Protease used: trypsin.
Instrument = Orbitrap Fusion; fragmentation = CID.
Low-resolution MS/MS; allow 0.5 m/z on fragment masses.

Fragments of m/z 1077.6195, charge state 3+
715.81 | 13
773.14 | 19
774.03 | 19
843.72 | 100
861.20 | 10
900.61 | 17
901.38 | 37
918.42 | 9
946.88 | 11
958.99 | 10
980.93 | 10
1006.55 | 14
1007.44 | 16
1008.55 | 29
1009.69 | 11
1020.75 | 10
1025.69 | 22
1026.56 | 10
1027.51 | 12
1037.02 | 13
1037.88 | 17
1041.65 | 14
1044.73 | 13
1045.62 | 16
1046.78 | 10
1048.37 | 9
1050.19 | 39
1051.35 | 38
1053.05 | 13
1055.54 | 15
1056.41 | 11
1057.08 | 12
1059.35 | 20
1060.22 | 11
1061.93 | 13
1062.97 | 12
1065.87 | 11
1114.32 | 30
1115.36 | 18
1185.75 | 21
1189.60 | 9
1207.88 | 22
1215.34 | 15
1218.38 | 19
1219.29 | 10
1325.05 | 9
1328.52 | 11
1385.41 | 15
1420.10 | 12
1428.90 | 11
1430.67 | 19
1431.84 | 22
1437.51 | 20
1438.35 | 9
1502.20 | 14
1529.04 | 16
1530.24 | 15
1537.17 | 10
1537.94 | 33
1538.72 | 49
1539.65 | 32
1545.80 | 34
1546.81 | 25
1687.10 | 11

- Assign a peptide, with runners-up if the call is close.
  #1 [TMT6plex]-QSTWEK[TMT6plex]PDDLK[TMT6plex]TPAEQLLSK[TMT6plex]	confident

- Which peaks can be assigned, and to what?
  b(8)++ at 715.81, y(11)++ at 843.72, b(5) at 861.20, y(12)++ at 901.38, y(14)++ at 1007.44, b(11)++ at 1008.55, b(12)-H2O++ at 1050.19, y(8) at 1114.32, y(8) iso1 at 1115.36, y(15)++ at 1185.75, b(15)++ at 1207.88, b(6) at 1218.38, b(6) iso1 at 1219.29, b(17)++ at 1328.52, b(8) at 1430.67, y(19)++ at 1437.51, b(9) at 1545.80, b(9) iso1 at 1546.81

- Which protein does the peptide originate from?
  Pre-mRNA-processing factor 40 homolog A (PRPF40A, O75400), residues 165 to 184.

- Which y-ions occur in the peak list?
  y8, y11, y12, y14, y15 and y19.